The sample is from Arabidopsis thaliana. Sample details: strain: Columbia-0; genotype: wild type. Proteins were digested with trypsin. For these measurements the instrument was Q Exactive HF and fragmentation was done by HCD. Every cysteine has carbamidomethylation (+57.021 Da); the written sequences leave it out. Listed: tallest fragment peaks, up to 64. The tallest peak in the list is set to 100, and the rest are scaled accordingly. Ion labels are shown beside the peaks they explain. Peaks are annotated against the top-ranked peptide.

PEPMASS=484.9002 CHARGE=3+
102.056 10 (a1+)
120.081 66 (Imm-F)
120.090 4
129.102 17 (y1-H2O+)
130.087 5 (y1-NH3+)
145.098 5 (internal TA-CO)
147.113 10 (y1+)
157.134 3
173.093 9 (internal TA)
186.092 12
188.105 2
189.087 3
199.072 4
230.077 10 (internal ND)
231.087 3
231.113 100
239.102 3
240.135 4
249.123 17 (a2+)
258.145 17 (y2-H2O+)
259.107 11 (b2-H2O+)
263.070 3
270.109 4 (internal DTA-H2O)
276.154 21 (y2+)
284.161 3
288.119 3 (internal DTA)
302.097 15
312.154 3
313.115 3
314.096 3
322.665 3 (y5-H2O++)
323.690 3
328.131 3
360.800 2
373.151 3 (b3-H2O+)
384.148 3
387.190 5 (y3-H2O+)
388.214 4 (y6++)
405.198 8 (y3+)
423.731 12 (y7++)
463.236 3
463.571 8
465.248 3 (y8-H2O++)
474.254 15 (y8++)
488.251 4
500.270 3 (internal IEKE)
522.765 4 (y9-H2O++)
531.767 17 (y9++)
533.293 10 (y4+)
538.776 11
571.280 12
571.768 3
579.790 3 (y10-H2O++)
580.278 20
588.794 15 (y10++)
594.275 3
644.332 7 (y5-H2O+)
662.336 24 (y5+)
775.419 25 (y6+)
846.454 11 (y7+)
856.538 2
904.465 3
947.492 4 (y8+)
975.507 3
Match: EFNDTAIEKEEK
P(correct): 99%
Modified residues: none; Mass error: +0.5 ppm; Explained intensity: 60%; Cleavages seen: 10 of 11; Precursor neutral mass: 1451.679 Da